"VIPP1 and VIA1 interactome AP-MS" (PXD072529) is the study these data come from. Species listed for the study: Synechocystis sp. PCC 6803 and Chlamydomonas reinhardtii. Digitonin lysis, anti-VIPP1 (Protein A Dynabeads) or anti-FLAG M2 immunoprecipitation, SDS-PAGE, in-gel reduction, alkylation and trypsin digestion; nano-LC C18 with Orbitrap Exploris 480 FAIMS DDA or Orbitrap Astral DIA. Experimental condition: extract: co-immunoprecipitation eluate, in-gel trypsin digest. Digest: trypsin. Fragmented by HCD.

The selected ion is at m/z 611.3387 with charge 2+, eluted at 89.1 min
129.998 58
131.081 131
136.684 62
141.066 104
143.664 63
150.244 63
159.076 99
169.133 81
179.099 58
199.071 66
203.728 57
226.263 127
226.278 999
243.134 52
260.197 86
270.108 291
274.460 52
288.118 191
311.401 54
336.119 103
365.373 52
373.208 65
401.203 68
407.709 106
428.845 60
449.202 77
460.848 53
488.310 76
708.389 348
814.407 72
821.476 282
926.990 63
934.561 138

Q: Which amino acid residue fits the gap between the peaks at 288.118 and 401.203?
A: That is a gap of 113.085, so it matches leucine or isoleucine (L/I) (residue mass 113.084).

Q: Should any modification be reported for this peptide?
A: None.

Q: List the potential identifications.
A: ASEILGYDLLK [very high, 99%]

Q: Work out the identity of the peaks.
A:
- a2, 131.081
- b2-H2O, 141.066
- b2, 159.076
- int(EI), 243.134
- y2, 260.197
- b3-H2O, 270.108
- b3, 288.118
- int(GYD), 336.119
- a4, 373.208
- b4, 401.203
- int(LGYD), 449.202
- y4, 488.310
- y6, 708.389
- y7, 821.476
- y8, 934.561

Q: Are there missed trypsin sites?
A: No.